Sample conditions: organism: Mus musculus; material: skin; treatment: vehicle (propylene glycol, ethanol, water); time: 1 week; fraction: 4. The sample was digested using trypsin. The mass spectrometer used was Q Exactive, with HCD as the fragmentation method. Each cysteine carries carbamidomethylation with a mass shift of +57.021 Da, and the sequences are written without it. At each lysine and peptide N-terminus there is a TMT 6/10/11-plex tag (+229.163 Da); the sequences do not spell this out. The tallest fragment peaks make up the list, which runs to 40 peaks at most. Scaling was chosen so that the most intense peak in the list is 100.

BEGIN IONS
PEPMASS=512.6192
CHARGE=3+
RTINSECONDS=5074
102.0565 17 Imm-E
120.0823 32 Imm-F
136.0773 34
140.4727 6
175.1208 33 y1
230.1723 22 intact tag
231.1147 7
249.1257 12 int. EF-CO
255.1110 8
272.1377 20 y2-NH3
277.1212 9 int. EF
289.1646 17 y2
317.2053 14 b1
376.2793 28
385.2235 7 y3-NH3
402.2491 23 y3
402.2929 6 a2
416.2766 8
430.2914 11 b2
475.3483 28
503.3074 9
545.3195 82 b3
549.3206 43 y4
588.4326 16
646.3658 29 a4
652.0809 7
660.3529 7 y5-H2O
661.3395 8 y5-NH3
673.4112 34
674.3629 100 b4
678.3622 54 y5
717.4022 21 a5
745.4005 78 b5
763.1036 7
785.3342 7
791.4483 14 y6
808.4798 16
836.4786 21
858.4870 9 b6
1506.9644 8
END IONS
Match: SLDEAIEFINR
ID confidence: 99%
Modifications: only the fixed ones | Chemical formula: C65[13C]4H111N16[15N]O22 | Precursor error: +10.6 ppm | Backbone bonds with an ion: 10 of 10 | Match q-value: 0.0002 | Observed mass: 1534.836 Da | Residues whose order the peaks leave open: none